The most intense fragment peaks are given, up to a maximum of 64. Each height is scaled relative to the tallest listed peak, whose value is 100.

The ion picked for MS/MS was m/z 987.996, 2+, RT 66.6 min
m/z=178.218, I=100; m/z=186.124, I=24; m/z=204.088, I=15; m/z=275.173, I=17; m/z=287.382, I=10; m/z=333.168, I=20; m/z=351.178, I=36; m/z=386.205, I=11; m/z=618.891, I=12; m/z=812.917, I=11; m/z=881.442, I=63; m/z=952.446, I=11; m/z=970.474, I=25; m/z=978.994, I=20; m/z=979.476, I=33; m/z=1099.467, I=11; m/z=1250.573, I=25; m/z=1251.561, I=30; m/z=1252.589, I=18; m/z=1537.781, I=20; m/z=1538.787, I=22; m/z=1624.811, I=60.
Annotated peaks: 881.442 (y15^2); 1624.811 (y14); 351.178 (b3); 979.476 (precursor-NH3^2); 186.124 (a2); 1538.787 (y13 13C); 333.168 (b3-H2O); 1537.781 (y13); 978.994 (precursor-H2O^2); 275.173 (y3); 812.917 (y14^2); 386.205 (y4-NH3)
Putative IDs:
- NVHSGSTFFRYYLQGAK: fairly high, 90%
Chemical formula: C91H131N25O25
Bonds covered: 4 of 16

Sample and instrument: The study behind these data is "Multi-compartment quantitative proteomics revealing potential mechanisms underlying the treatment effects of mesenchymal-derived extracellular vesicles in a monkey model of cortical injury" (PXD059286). The biological material was derived from Macaca mulatta. Recorded for this sample: material: depleted plasma; health: cortical injury of primary motor cortex; time: 14 days after injury (before second infusion). Digestion protease: trypsin. Mass spectrometer Orbitrap Fusion Lumos, fragmentation HCD.